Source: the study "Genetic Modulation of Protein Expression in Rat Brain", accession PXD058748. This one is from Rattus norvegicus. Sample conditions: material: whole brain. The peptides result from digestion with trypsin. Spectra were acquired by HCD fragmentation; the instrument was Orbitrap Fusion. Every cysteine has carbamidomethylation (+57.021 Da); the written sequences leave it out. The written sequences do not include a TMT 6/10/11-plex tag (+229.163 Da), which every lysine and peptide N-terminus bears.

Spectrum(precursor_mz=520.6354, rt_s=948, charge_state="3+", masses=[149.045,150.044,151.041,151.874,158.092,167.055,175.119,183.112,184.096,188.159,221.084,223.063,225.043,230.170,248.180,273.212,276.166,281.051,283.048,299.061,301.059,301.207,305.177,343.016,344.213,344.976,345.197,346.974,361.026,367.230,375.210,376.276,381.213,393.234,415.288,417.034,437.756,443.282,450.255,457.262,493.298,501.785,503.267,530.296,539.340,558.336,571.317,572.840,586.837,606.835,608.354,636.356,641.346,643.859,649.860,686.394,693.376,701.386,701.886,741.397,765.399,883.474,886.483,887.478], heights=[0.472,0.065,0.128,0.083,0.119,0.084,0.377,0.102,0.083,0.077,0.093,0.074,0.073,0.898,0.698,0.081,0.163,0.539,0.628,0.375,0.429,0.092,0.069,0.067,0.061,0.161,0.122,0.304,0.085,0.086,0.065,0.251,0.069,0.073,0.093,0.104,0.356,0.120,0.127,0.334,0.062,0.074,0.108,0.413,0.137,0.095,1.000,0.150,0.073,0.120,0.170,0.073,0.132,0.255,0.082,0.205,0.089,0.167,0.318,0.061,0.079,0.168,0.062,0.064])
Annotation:
y1+	175.119
y5+	558.336
y6+	686.394
y9++	608.354
b1+	345.197
b4++	437.756
b5++	501.785
b6++	530.296
b7++	586.837
b8++	643.859
y1-NH3+	158.092
whole tag	230.170
Best candidate: DGKDQGINVR
Probability correct: 0.99
Modified residues: only the fixed ones | Molecular formula: C60[13C]8H116N18[15N]2O21 | Theoretical neutral mass: 1558.8833 Da | Explained intensity: 25% | Backbone bonds with an ion: 7 of 9 | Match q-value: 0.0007 | Organism: Rattus norvegicus | Residues whose order the peaks leave open: G2-D4